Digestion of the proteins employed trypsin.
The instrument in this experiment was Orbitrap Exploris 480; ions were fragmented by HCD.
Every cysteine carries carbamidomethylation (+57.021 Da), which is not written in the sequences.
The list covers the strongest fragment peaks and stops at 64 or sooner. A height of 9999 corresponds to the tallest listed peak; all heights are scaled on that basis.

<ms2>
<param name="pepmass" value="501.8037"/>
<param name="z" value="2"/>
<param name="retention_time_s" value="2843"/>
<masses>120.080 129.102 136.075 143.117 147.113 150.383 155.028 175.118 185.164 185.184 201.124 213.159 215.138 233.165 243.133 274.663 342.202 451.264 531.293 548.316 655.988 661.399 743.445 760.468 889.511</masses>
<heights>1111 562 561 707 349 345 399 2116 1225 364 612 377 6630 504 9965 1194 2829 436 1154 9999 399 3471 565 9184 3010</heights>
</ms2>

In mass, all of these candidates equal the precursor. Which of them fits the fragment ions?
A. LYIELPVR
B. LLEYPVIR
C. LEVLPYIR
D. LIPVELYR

C - LEVLPYIR.

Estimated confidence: 99%
Annotation:
* 175.12 = y1
* 451.26 = y3
* 548.32 = y4
* 274.66 = y4++
* 661.40 = y5
* 760.47 = y6
* 889.51 = y7
* 243.13 = b2
* 342.20 = b3
* 531.29 = y4-NH3
* 743.45 = y6-NH3
* 215.14 = a2
* 185.16 = int VL-CO
* 213.16 = int VL
* 136.08 = imm Y